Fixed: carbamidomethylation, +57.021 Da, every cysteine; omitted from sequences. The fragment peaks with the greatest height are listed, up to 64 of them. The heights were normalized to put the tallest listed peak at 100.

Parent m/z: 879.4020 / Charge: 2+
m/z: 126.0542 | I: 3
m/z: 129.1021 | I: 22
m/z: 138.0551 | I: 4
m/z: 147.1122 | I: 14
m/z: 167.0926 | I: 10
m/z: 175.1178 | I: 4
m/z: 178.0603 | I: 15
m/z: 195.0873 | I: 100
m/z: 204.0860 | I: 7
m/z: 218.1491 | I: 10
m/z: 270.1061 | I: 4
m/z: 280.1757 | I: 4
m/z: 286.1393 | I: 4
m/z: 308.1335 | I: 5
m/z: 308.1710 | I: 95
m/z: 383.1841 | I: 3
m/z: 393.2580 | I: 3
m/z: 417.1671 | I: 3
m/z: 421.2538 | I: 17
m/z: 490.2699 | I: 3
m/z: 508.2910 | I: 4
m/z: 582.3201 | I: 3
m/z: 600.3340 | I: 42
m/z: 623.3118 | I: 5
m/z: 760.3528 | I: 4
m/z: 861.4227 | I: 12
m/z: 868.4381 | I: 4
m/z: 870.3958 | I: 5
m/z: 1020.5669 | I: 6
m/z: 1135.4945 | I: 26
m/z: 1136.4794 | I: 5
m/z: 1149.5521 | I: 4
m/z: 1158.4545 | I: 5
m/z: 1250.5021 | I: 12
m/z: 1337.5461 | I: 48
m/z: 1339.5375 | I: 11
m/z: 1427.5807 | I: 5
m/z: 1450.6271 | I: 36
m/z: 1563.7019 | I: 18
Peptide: GHIISDGGCTCPGDIAK
Assignment confidence: 99%
Also possible: none found
Modified residues: only the fixed ones | Elemental formula: C71H116N22O26S2 | Theoretical neutral mass: 1756.7873 Da | Share of listed intensity explained: 87% | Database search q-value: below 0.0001 | Measured neutral mass: 1756.789 Da
Ion assignments: {"b2": 195.0873, "b3": 308.1710, "y13": 1337.5461, "y6": 600.3340, "y14": 1450.6271, "y11": 1135.4945, "y1-H2O": 129.1021, "y15": 1563.7019, "b4": 421.2538, "y1": 147.1122, "y12": 1250.5021, "y8": 861.4227, "a2": 167.0926, "y2": 218.1491, "b11": 1158.4545, "b6": 623.3118, "parent-H2O^2+": 870.3958, "b14": 1427.5807, "y7": 760.3528, "internal PGD": 270.1061, "internal GDI": 286.1393, "b5": 508.2910, "a3": 280.1757, "y6-H2O": 582.3201, "b5-H2O": 490.2699, "a4": 393.2580}

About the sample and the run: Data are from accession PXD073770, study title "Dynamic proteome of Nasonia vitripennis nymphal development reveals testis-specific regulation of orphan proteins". Derived from Nasonia vitripennis. Protease for the digest: trypsin. Data acquired on Q Exactive HF.